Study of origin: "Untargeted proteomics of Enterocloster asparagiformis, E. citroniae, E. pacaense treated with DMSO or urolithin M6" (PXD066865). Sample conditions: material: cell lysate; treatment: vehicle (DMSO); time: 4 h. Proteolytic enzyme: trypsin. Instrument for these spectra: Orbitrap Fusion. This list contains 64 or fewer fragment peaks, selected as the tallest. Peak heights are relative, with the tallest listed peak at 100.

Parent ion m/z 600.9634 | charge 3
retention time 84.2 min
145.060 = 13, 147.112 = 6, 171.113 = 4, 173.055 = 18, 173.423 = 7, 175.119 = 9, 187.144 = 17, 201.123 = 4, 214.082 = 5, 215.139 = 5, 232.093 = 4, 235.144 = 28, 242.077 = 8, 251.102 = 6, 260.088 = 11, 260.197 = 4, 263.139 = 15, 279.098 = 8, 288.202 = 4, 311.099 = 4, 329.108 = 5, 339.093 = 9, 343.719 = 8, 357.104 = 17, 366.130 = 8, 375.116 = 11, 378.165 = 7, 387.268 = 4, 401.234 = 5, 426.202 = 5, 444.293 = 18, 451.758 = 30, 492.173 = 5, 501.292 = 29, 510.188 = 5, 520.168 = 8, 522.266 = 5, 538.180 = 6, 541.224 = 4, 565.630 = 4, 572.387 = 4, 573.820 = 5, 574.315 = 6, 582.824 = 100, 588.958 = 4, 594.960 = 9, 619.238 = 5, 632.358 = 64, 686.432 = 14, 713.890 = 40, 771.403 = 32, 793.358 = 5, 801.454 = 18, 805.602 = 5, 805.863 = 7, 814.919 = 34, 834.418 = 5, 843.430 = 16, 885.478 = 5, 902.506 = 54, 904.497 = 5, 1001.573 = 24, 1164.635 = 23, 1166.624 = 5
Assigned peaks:
175.119 y1 +R
288.202 y2 +I
387.268 y3 +V
444.293 y4 +G
572.387 y5 +K
686.432 y6 +N
343.719 y6++
801.454 y7 +D
401.234 y7++
902.506 y8 +T
451.758 y8++
1001.573 y9 +V
501.292 y9++
1164.635 y10 +Y
582.824 y10++
632.358 y11++ +V
713.890 y12++ +Y
771.403 y13++ +D
814.919 y14++ +S
843.430 y15++ +G
173.055 b2 +DG
260.088 b3 +S
375.116 b4 +D
538.180 b5 +Y
885.478 y8-NH3
573.820 y10-H2O++
574.315 y10-NH3++
834.418 y15-H2O++
242.077 b3-H2O
357.104 b4-H2O
520.168 b5-H2O
619.238 b6-H2O
145.060 a2
232.093 a3
594.960 precursor-H2O+++
201.123 internal VT
235.144 internal YV-CO
251.102 internal DY-CO
263.139 internal YV
279.098 internal DY
366.130 internal SDY
378.165 internal DYV
426.202 internal YVY
First choice: DGSDYVYVTDNKGVIR
Probability correct: 0.99
Modifications: none | Formula: C78H121N21O28 | Monoisotopic mass: 1799.8690 Da | Matched intensity: 86% | Bonds covered: 15 of 15 | From protein: Glucan-binding YG repeat protein (ABID13_002364, A0ABV2FXG7) | Location: 562-577 | Species: Enterocloster citroniae | Residues whose order the peaks leave open: none